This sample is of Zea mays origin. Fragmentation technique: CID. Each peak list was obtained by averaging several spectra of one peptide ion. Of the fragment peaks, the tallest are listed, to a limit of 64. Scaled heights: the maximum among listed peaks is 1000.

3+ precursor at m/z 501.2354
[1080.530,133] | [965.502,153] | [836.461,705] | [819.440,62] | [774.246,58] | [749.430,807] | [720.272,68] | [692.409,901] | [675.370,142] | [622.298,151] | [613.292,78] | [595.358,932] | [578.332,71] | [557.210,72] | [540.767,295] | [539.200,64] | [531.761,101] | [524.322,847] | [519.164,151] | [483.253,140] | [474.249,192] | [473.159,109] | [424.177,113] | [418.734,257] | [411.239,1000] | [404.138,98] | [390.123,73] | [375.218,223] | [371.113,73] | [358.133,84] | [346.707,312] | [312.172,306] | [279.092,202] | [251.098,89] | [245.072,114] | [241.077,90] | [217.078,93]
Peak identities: y2 +HR at 312.172, y3 +V at 411.239, y4 +I at 524.322, y5 +A at 595.358, y6 +P at 692.409, y6^2 at 346.707, y7 +G at 749.430, y7^2 at 375.218, y8 +S at 836.461, y8^2 at 418.734, y9 +E at 965.502, y9^2 at 483.253, y10 +D at 1080.530, y10^2 at 540.767, y11^2 +Y at 622.298, y5-NH3 at 578.332, y8-NH3 at 819.440, y9-H2O^2 at 474.249, y10-H2O^2 at 531.761, y11-H2O^2 at 613.292, b2-H2O at 241.077, b3-H2O at 404.138, b4-H2O at 519.164, int. ES at 217.078, int. DE at 245.072, int. YD-CO at 251.098, int. YD at 279.092
Peptide call: EEYDESGPAIVHR (0.99)
Mods: none; Chemical formula: C64H96N18O24; Calculated mass: 1500.6845 Da; Residues whose order the peaks leave open: H12-R13